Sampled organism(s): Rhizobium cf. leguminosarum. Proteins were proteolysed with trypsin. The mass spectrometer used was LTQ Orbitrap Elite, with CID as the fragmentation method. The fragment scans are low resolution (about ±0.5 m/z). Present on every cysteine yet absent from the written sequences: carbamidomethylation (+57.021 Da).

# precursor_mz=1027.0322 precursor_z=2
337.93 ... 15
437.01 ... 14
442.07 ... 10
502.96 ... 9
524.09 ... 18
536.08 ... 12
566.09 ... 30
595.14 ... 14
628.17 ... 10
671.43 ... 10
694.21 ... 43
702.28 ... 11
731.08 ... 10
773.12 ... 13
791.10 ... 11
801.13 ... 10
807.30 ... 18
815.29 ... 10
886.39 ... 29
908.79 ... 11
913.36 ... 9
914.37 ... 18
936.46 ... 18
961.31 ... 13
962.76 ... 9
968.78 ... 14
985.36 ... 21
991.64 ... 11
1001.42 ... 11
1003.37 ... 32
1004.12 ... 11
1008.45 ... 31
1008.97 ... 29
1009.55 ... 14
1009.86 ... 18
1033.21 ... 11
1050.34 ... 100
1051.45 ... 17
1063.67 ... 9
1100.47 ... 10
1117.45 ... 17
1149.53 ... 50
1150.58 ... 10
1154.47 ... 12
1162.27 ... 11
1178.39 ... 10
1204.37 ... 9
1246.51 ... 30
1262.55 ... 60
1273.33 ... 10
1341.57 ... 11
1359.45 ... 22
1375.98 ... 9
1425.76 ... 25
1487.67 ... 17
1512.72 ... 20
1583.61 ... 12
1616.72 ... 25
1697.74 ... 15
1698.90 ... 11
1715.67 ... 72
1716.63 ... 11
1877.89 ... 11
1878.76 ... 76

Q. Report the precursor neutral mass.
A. The expression (m/z − 1.00728) × 2 evaluates to 2052.050 Da.

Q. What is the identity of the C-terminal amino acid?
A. That is arginine (R).

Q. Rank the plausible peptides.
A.
1. GVEALASYLVNEIQEVYR [secure]

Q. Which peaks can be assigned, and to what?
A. 337.93 = y2 +YR, 437.01 = y3 +V, 566.09 = y4 +E, 694.21 = y5 +Q, 807.30 = y6 +I, 936.46 = y7 +E, 1050.34 = y8 +N, 1149.53 = y9 +V, 1262.55 = y10 +L, 1425.76 = y11 +Y, 1512.72 = y12 +S, 1583.61 = y13 +A, 628.17 = b7, 791.10 = b8 +Y, 1003.37 = b10 +LV, 1117.45 = b11 +N, 1246.51 = b12 +E, 1359.45 = b13 +I, 1487.67 = b14 +Q, 1616.72 = b15 +E, 1715.67 = b16 +V, 1878.76 = b17 +Y, 773.12 = b8-H2O, 886.39 = b9-H2O, 985.36 = b10-H2O, 1100.47 = b11-NH3, 1341.57 = b13-H2O, 1697.74 = b16-H2O, 442.07 = a5, 1051.45 = y8 isotope, 1150.58 = y9 isotope, 1698.90 = b16-H2O isotope, 1716.63 = b16 isotope

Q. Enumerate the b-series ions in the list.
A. b7, b8, b10, b11, b12, b13, b14, b15, b16 and b17.

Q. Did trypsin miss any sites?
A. It has none.

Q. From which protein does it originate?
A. DNA-directed RNA polymerase subunit beta' (rpoC, A0A179BYT6, Rhizobium leguminosarum), residues 1220 to 1237; it is shared, with other genes numbering 1.

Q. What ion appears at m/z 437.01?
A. Ion: y3. m/z: 437.01. Corresponds to the last 3 residues (VYR), charge 1+.